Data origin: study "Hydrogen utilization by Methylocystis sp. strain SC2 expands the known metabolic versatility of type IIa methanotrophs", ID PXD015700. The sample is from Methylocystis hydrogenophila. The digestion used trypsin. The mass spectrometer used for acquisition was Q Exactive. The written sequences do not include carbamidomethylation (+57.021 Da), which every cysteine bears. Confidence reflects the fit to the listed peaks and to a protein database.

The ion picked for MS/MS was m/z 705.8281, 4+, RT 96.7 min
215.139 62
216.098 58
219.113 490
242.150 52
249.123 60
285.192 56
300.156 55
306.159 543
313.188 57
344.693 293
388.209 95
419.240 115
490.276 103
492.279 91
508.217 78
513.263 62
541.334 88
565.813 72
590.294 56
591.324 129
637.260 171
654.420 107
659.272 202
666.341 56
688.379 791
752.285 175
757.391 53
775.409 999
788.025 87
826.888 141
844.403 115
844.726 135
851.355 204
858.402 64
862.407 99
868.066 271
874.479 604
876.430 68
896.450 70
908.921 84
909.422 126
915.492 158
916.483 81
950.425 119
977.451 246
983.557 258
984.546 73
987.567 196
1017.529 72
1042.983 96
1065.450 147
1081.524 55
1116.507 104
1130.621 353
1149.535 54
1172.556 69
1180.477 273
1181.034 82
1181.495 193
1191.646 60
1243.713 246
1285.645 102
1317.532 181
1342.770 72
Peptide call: FAAGIEFMHTATLLHDDVVDESDMR, firm
Modified residues: none | Elemental formula: C122H186N32O41S2 | Calculated mass: 2819.2895 Da | Precursor error: -2.2 ppm | Explained intensity: 35% | Neutral mass: 2819.283 Da | Residues the ladder does not order: F1-A2, A3-I5, F7-M8, A11-L14, S22-D23, M24-R25
Matched peaks:
* 306.159 = y2+
* 508.217 = y4+
* 637.260 = y5+
* 752.285 = y6+
* 851.355 = y7+
* 950.425 = y8+
* 1065.450 = y9+
* 1180.477 = y10+
* 1317.532 = y11+
* 659.272 = y11++
* 858.402 = y15++
* 908.921 = y16++
* 977.451 = y17++
* 1116.507 = y19++
* 1181.034 = y20++
* 868.066 = y23+++
* 219.113 = b2+
* 242.150 = int. AGI
* 300.156 = int. GIE
* 313.188 = int. AAGI
* 909.422 = y16++ iso1
Likely interfering peptide: KIDALLGSQGFLVSPTAPFR/3 at m/z 706.39, with y3+ 419.240, y4+ 490.276, b5+ 541.334, y5+ 591.324, b6+ 654.420, y6+ 688.379, y7+ 775.409, y8+ 874.479, b10+ 983.557, y9+ 987.567, b11+ 1130.621, y11+ 1191.646, b13+ 1342.770